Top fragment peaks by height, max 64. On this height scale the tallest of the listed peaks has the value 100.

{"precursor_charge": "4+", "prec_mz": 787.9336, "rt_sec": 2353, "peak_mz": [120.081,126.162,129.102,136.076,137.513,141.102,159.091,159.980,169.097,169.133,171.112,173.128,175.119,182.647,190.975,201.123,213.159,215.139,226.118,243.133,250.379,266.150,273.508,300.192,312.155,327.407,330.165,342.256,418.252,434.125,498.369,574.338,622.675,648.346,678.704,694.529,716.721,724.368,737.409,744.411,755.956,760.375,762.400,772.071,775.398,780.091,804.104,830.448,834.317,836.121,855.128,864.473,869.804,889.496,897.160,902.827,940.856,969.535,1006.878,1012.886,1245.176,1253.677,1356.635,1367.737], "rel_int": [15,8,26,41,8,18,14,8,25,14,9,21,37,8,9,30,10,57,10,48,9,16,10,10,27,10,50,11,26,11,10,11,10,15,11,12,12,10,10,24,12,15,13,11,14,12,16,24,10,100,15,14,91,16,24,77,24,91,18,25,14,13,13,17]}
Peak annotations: 175.12 = y1 | 418.25 = y3 | 648.35 = y12²⁺ | 780.09 = y21³⁺ | 1253.68 = y23²⁺ | 836.12 = y23³⁺ | 869.80 = y24³⁺ | 902.83 = y25³⁺ | 969.54 = y27³⁺ | 243.13 = b2 | 330.17 = b3 | 1245.18 = y23-NH3²⁺ | 312.16 = b3-H2O | 215.14 = a2 | 141.10 = internal PA-CO | 169.10 = internal PA | 171.11 = internal VA | 173.13 = internal SL-CO | 201.12 = internal SL | 213.16 = internal LV | 300.19 = internal SLV | 136.08 = immonium Y
Candidates, best first:
#1 IESLVTPAELALRYPVTPGVATHVTDSRR: 90%
Theoretical neutral mass: 3147.7040 Da; Mass error: +0.4 ppm; Bonds covered: 9 of 28; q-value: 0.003; Source protein: Phospho-2-dehydro-3-deoxyheptonate aldolase, Trp-sensitive (aroH, Q8X5W4); Protein positions: 12-40; Precursor neutral mass: 3147.705 Da

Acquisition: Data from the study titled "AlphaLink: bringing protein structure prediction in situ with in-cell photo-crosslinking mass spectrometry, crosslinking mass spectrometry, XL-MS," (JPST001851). The biological material was derived from Escherichia coli. Escherichia coli K12 cells were grown with the photo-reactive amino acid photo-leucine and UV crosslinked in vivo; the membrane fraction was digested and crosslinked peptides enriched by strong cation exchange and size-exclusion chromatography. The crosslinks serve as distance restraints for AlphaLink, a modified AlphaFold2 that integrates experimental contacts into structure prediction. The proteins had been digested by trypsin. Instrument = Orbitrap Fusion Lumos.